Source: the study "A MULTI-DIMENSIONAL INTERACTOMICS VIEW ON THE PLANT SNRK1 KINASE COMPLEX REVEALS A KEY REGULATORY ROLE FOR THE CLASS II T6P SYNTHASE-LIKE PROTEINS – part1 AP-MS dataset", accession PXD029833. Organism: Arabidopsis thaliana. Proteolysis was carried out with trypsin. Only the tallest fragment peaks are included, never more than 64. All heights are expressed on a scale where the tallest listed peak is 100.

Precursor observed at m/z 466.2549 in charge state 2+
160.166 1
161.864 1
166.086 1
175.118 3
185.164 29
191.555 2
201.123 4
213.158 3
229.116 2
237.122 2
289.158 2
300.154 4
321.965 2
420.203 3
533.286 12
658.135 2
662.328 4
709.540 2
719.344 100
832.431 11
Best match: VIGELMNR 99%
Molecular formula: C39H70N12O12S
Calculated monoisotopic mass: 930.4957 Da
Precursor error: -0.5 ppm
Share of listed intensity explained: 90%
Peaks accounted for: 175.118 (y(1)) | 289.158 (y(2)) | 420.203 (y(3)) | 533.286 (y(4)) | 662.328 (y(5)) | 719.344 (y(6)) | 832.431 (y(7)) | 213.158 (b(2)) | 185.164 (a(2)) | 300.154 (int. IGE)